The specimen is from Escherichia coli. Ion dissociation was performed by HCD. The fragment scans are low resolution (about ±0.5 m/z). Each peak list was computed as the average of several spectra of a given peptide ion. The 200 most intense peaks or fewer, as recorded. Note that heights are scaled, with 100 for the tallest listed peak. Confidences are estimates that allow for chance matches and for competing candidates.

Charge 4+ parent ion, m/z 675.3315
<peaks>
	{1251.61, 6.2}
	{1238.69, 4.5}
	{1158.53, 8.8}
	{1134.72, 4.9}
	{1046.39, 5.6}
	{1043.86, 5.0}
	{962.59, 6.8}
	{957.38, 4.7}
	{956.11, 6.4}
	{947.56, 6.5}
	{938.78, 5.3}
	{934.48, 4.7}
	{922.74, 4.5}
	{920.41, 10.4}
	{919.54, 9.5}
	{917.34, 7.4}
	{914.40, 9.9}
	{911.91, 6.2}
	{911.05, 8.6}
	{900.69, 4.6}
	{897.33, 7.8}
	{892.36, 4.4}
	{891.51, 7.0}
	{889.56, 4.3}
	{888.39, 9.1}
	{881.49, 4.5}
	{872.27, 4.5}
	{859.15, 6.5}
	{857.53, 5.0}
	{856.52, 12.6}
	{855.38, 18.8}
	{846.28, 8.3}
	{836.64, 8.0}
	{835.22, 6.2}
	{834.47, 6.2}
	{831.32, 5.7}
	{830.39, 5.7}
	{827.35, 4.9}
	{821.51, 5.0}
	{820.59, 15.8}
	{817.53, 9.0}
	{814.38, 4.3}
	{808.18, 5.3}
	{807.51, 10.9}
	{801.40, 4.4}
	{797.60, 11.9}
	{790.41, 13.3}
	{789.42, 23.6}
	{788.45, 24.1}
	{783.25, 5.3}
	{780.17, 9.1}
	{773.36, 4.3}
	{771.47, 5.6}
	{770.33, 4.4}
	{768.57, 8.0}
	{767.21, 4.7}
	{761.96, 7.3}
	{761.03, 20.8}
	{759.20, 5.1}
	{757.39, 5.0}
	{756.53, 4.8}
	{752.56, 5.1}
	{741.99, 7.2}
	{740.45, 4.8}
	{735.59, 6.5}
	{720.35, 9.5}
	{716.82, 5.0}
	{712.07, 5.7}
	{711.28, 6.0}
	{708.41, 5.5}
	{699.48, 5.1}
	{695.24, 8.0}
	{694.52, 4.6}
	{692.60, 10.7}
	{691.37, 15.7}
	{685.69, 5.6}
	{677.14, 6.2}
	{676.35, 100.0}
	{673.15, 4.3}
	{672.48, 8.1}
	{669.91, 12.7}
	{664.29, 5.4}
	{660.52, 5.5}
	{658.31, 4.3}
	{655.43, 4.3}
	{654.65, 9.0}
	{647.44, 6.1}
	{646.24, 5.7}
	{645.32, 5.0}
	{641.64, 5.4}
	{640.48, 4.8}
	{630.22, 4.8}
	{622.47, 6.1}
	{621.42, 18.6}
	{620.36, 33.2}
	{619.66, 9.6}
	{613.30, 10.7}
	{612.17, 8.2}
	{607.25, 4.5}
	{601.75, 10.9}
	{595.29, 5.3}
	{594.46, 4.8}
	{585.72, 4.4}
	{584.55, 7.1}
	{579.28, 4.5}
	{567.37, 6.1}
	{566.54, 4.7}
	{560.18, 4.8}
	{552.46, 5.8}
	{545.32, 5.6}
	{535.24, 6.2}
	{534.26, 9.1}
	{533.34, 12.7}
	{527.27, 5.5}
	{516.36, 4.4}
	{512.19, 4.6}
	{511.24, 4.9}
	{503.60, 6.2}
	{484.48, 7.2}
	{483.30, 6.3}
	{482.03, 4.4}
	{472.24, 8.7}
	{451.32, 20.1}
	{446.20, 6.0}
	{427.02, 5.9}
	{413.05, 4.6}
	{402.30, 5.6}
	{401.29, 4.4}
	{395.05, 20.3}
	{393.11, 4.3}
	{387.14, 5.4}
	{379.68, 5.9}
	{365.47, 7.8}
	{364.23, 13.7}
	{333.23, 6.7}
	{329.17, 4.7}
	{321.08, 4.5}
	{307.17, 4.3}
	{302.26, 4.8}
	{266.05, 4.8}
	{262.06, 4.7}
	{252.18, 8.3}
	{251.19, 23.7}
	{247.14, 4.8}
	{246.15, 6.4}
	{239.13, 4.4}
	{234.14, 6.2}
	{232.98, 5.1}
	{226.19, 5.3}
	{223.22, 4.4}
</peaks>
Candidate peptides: {"IHLFMGGVGN[Deamidated]DGHIAFNEPASSLASR": "strong, 95%"}
PTMs: deamidation on N10
Elemental formula: C118H180N34O37S
Matched intensity: 19%
Protein: Glucosamine-6-phosphate deaminase (nagB, P0A759)
Protein positions: 131-156
Protein's organism: Escherichia coli
Stretches of unproven order: I1-H2, M5-G6, G7-V8, G9-N10, D11-A15, A24-R26
Fragment matches: 333.23 y3 +ASR | 446.20 y4 +L | 533.34 y5 +S | 620.36 y6 +S | 691.37 y7 +A | 788.45 y8 +P | 836.64 y16 2+ | 251.19 b2 +IH | 364.23 b3 +L | 511.24 b4 +F | 699.48 b6 +MG | 855.38 b8 +GV | 761.03 b15 2+ | 834.47 b16 2+ +F | 891.51 b17 2+ +N | 956.11 b18 2+ +E | 771.47 y8-NH3 | 223.22 a2 | 856.52 b8 M+1